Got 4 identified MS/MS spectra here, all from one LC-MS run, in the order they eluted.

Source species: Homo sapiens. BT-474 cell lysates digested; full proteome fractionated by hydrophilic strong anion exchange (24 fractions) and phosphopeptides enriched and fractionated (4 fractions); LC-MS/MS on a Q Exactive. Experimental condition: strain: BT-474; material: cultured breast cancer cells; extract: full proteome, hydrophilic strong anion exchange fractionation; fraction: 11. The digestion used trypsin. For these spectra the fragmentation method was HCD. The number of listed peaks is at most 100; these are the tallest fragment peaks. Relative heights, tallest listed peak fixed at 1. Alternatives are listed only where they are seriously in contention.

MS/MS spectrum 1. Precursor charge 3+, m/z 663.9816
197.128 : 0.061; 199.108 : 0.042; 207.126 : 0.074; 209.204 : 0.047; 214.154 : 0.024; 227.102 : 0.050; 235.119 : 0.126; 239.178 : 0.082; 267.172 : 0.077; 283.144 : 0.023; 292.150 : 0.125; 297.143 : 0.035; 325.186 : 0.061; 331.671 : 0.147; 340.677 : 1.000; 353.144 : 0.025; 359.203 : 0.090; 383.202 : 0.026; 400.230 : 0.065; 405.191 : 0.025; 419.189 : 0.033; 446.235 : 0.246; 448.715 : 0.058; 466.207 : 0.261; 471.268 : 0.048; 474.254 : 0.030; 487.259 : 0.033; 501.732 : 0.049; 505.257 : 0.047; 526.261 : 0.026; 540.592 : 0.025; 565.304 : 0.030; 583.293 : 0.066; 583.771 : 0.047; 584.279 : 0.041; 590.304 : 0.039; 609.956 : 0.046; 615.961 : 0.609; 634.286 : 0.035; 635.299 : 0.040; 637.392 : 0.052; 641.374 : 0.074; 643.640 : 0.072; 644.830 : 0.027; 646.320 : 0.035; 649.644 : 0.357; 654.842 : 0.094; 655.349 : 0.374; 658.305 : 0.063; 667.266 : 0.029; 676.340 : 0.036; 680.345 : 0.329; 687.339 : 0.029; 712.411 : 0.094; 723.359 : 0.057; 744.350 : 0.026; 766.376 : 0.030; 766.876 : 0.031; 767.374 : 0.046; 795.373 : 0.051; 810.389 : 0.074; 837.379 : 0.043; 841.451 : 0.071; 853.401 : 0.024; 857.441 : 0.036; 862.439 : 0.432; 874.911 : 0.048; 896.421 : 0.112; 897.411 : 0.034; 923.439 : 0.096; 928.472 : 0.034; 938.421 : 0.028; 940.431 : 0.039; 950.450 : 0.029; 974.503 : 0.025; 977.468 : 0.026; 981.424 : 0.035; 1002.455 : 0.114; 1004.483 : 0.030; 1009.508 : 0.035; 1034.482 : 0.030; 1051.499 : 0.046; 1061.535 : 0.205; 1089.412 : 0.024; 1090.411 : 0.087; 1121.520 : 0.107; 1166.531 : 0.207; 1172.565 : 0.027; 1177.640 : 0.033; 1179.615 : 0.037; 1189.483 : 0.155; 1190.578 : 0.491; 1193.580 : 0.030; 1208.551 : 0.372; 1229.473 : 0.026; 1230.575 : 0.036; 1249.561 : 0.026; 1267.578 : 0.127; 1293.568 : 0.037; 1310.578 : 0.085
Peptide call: [Carbamyl]-TPESSHEGLITDPHSPSR - almost certain, 99%
Mass error: +2.1 ppm; Protein match: Endothelin-converting enzyme 1 (ECE1, P42892); Residues: 719-736
Assignments: 283.144: y5-18(2+), 292.150: y5(2+), 331.671: y6-18(2+), 340.677: y6(2+), 353.144: b3-18, 359.203: y3, 446.235: y4, 448.715: y8(2+), 505.257: y9(2+), 540.592: y15(3+), 583.293: y5, 590.304: y11(2+), 615.961: y17(3+), 646.320: y12-17(2+), 658.305: precursor-17(3+), 667.266: int. PESSHE, 680.345: y6, 723.359: y13(2+), 766.876: y14(2+), 767.374: y14(2+) M+1, 795.373: y7, 810.389: y15(2+), 874.911: y16(2+), 896.421: y8, 923.439: y17(2+), 981.424: b9, 1009.508: y9, 1179.615: y11, 1310.578: b12

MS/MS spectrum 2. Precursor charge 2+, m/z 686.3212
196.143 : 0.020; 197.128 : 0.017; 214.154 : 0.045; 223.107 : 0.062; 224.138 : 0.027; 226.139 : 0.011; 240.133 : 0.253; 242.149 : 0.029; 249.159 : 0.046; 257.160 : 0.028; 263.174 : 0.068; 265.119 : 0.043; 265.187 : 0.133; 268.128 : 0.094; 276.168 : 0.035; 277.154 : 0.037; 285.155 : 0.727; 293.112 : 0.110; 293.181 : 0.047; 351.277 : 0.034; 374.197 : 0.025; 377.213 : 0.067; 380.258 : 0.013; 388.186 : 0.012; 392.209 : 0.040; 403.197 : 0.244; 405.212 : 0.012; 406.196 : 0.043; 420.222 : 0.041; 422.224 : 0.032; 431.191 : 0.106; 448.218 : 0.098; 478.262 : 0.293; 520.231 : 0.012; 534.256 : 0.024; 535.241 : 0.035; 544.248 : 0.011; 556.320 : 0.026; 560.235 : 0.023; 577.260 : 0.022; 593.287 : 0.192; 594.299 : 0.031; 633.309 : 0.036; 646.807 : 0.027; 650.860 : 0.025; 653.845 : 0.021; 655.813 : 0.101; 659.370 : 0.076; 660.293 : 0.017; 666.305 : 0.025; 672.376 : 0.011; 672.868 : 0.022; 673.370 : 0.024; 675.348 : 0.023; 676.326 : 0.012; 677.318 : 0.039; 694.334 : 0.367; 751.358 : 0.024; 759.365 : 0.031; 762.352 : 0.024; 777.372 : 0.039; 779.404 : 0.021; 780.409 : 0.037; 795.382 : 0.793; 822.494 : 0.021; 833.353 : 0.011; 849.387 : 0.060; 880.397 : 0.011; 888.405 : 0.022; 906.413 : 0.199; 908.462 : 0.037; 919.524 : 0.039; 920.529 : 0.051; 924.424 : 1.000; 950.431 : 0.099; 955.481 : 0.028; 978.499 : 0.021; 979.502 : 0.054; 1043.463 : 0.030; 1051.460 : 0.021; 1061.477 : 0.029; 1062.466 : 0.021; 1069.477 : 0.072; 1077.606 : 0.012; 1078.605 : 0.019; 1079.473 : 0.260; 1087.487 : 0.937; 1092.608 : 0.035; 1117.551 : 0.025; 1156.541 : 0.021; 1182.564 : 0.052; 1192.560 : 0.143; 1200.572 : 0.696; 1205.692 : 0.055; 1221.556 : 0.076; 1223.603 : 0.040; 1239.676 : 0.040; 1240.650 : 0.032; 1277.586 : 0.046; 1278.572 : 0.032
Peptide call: [Carbamyl]-QLYETTDTTTR - almost certain, 99%
Mass error: -2.6 ppm; Protein match: Exportin-7 (XPO7, Q9UIA9); Residues: 17-27
Assignments: 249.159: int. LY-28, 257.160: a2, 265.119: int. YE-28, 268.128: b2-17, 276.168: y2, 277.154: int. LY, 285.155: b2, 293.112: int. YE, 377.213: y3, 388.186: int. LYE-18, 406.196: int. LYE, 420.222: a3, 431.191: b3-17, 448.218: b3, 478.262: y4, 535.241: y9-18(2+), 544.248: y9(2+), 560.235: b4-17, 577.260: b4, 593.287: y5, 660.293: b5-18, 676.326: y6-18, 677.318: precursor-18(2+), 694.334: y6, 777.372: y7-18, 795.382: y7, 906.413: y8-18, 924.424: y8, 1069.477: y9-18, 1087.487: y9, 1182.564: y10-18, 1200.572: y10

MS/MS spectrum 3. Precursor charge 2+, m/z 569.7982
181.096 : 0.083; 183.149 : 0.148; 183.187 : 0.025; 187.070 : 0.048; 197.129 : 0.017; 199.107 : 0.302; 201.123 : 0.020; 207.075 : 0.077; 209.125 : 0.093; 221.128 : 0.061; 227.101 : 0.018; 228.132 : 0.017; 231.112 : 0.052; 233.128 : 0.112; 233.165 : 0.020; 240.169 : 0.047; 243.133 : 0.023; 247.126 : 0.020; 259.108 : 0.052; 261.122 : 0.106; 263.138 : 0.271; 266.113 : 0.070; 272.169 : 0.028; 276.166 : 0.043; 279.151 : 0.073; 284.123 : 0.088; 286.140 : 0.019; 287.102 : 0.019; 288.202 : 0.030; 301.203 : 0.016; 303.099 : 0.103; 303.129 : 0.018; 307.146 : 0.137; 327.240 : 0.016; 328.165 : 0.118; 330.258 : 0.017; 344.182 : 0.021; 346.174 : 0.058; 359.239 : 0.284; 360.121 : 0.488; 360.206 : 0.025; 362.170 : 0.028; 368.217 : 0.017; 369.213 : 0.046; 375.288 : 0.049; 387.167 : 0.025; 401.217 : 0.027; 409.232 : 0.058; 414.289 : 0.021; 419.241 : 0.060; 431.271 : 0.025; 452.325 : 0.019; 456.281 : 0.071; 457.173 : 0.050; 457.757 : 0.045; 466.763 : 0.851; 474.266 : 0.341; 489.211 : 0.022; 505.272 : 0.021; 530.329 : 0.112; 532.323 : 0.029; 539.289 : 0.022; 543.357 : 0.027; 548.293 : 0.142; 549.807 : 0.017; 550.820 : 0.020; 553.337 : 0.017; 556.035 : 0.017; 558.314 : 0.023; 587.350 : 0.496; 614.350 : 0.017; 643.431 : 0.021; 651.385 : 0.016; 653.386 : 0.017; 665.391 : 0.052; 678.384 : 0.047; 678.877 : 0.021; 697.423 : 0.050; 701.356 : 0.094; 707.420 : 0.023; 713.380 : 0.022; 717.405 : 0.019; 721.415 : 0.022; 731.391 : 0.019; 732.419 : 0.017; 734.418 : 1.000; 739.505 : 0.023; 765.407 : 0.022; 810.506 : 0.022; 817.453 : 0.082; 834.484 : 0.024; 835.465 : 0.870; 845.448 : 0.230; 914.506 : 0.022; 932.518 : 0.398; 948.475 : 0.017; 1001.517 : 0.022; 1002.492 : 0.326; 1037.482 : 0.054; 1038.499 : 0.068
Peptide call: [Carbamyl]-YPTFIDALR - almost certain, 99%
Mass error: -0.0 ppm; Protein match: Pescadillo homolog (PES1, O00541); Residues: 124-132
Assignments: 181.096: int. PT-18, 187.070: int. DA, 199.107: int. PT, 207.075: b1, 288.202: y2, 328.165: int. PTF-18, 346.174: int. PTF, 359.239: y3, 387.167: b3-18, 409.232: y7-18(2+), 457.757: y8-18(2+), 466.763: y8(2+), 474.266: y4, 587.350: y5, 734.418: y6, 817.453: y7-18, 835.465: y7, 914.506: y8-18, 932.518: y8

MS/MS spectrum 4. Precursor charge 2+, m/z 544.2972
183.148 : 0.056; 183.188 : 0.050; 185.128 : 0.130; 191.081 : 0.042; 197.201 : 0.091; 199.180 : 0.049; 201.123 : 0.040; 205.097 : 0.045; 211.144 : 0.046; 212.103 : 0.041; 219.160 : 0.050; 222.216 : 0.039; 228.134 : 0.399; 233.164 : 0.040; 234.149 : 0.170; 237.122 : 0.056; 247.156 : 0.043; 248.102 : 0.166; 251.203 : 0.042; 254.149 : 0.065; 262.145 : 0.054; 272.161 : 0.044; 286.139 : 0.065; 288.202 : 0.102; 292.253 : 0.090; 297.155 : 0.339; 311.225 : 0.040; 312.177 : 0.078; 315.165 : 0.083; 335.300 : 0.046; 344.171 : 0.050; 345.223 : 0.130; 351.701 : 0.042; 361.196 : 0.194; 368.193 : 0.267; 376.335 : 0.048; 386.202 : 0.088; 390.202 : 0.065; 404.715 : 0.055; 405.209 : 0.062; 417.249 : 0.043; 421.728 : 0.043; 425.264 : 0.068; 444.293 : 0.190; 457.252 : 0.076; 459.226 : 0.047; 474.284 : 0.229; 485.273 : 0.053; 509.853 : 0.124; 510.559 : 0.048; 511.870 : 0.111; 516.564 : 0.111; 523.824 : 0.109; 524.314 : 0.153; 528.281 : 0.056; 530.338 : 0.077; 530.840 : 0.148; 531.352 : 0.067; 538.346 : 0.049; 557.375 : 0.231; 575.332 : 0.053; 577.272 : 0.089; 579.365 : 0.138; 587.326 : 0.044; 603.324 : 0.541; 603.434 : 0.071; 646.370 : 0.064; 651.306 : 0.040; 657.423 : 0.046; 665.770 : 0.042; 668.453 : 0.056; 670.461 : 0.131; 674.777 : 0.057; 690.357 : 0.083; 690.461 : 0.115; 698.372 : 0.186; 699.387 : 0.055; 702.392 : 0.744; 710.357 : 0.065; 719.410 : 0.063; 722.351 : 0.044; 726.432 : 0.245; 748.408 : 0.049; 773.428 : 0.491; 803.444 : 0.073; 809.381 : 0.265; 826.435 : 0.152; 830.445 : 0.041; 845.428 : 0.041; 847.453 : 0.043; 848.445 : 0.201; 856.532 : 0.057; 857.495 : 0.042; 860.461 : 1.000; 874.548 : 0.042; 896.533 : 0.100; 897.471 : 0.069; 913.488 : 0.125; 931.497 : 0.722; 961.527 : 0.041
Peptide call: [Carbamyl]-LASAVELWR - almost certain, 99%
Mass error: -2.2 ppm; Protein match: Unconventional myosin-IXb (MYO9B, Q13459); Residues: 1306-1314
Assignments: 228.134: b2, 297.155: b3-18, 315.165: b3, 344.171: y2-17, 351.701: y5(2+), 361.196: y2, 368.193: b4-18, 386.202: b4, 421.728: y7-18(2+), 457.252: y3-17, 474.284: y3, 485.273: b5, 528.281: int. VELW, 603.324: y4, 702.392: y5, 773.428: y6, 860.461: y7, 931.497: y8